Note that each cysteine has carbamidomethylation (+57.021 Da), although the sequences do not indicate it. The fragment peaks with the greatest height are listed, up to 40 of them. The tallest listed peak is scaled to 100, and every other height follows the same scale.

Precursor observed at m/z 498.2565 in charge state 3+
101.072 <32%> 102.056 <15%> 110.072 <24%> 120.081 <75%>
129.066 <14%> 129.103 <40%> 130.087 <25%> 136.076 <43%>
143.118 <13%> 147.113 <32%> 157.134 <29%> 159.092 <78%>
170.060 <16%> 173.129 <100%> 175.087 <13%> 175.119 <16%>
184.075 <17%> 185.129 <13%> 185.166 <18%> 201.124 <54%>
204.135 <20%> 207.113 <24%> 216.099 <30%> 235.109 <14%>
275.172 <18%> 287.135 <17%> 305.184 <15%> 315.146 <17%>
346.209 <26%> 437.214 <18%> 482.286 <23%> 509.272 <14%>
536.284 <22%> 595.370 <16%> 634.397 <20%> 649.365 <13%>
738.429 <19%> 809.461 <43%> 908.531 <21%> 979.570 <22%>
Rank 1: ALWQVAEWYAAGK
How sure: high, 99%
Elemental formula: C72H101N17O18 | Precursor mass error: -2.3 ppm | Matched intensity: 36% | Cleavages seen: 6 of 12 | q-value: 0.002 | Taxon: Neurospora crassa | Order not fixed by the main ion series: A1-L2, W3-W8
Identified fragments:
159.092,immonium W
136.076,immonium Y
129.103,y1-18
101.072,immonium Q
147.113,y1
157.134,a2
346.209,y4
130.087,y1-17
204.135,y2
275.172,y3
102.056,immonium E
509.272,y5
185.129,b2

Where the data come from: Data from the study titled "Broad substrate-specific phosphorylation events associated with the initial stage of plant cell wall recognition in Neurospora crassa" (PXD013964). Sample from Neurospora crassa. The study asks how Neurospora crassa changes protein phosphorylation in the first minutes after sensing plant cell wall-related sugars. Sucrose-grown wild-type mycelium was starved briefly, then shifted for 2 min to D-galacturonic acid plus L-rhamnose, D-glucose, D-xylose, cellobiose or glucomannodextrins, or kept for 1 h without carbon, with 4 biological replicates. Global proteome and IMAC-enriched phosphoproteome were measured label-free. Recorded for this sample: strain: FGSC 2489; genotype: wild type; medium: Vogel's salts, pre-grown on 2% sucrose; treatment: cellobiose; dose: 0.5%; time: 2 minute. The protein sample was treated with trypsin for digestion. The measurements were made on Q Exactive.